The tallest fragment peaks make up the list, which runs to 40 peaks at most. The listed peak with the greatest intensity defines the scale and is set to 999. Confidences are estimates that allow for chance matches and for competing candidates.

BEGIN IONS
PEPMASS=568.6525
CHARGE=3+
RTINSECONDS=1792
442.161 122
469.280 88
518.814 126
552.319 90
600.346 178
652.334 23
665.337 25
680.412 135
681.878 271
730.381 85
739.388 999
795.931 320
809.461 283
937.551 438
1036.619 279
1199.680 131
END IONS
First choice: LIDYYVKEKYTLR
Estimated confidence: high
Runners-up: none in contention
Mods: none; Theoretical neutral mass: 1702.9294 Da; Precursor mass error: +3.7 ppm; Intensity explained: 99%; Backbone bonds with an ion: 9 of 12; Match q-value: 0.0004; Measured neutral mass: 1702.936 Da
Ion assignments: 552.32: y4; 680.41: y5; 809.46: y6; 937.55: y7; 469.28: y7++; 1036.62: y8; 518.81: y8++; 1199.68: y9; 600.35: y9++; 681.88: y10++; 739.39: y11++; 795.93: y12++; 730.38: y11-H2O++; 442.16: int(DYY)

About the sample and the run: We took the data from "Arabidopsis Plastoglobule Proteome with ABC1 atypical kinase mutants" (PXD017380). Origin (species): Arabidopsis thaliana. Conditions of this sample: strain: Col-0; time: 2.5 weeks growth; medium: soil, 16 hour photoperiod. Cleaved with trypsin. Instrument of acquisition: Q Exactive.